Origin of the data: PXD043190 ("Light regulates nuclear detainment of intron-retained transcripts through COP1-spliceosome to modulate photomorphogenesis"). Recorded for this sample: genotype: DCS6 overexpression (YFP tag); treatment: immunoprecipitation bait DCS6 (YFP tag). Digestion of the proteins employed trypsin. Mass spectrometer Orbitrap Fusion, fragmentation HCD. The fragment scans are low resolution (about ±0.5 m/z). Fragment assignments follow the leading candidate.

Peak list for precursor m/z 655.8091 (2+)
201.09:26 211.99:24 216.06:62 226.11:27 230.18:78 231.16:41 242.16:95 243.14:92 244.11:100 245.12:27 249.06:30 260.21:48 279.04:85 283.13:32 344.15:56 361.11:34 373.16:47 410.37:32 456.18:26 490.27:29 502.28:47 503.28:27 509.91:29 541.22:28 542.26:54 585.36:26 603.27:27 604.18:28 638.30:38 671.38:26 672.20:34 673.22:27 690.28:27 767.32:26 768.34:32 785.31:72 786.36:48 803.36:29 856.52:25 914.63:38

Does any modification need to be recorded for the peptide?
No, none to report.

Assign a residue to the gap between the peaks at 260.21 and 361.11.
The observed gap, 100.90, agrees with the residue mass of threonine (T), 101.05.

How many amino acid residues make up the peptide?
Peptide length = 11 residues.

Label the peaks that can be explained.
{"260.21": "y2+ +QL", "361.11": "y3+ +T", "244.11": "b2+ +NE", "373.16": "b3+ +E", "502.28": "b4+ +E", "603.27": "b5+ +T", "690.28": "b6+ +S", "803.36": "b7+ +L", "242.16": "y2-H2O+", "490.27": "y4-H2O+", "226.11": "b2-H2O+", "785.31": "b7-H2O+", "216.06": "a2+"}

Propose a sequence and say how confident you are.
NEEETSLFTQL - 99%

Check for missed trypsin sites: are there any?
Zero missed sites.

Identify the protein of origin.
GATA-type transcription activator N-terminal domain-containing protein (At3g56290, A0A384KZA2), residues 51 to 61.

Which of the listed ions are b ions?
b2, b3, b4, b5, b6 and b7.